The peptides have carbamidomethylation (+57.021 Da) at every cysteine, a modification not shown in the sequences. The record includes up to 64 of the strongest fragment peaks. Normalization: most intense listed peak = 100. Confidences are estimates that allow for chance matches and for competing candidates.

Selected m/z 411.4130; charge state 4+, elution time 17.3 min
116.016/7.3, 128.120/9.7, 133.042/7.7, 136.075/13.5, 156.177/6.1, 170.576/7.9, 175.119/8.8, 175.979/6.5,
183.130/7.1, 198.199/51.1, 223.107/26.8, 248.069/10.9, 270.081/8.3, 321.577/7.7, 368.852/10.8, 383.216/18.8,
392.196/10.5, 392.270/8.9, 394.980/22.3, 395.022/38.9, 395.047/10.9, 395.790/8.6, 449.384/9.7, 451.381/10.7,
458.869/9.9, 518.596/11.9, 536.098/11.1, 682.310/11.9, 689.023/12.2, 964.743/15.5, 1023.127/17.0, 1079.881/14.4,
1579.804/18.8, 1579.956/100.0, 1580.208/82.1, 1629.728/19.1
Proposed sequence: SCSYCSDERDHAR
Probability correct: 0.90
Chemical formula: C62H95N23O26S2
Error: -1.9 ppm
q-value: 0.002
Protein match: Hexosyltransferase (A0A3Q0KPS3)
Species: Schistosoma mansoni
Precursor neutral mass: 1641.623 Da
Residues whose order the peaks leave open: S1-C2, S3-D7, E8-D10, H11-A12
Fragment assignments: 133.042 (immonium C(cam)), 136.075 (immonium Y), 175.119 (y1), 248.069 (b2), 383.216 (y3), 392.196 (y6²⁺)

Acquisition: Organism(s): Schistosoma mansoni. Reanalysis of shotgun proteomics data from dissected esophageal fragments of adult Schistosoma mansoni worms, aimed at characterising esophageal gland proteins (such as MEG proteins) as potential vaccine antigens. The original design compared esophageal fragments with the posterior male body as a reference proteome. Sample details: material: esophageal fragment of adult worm; time: adult, 45 days after mouse infection. Digestion protease: trypsin. The experiment used Q Exactive HF as its mass spectrometer.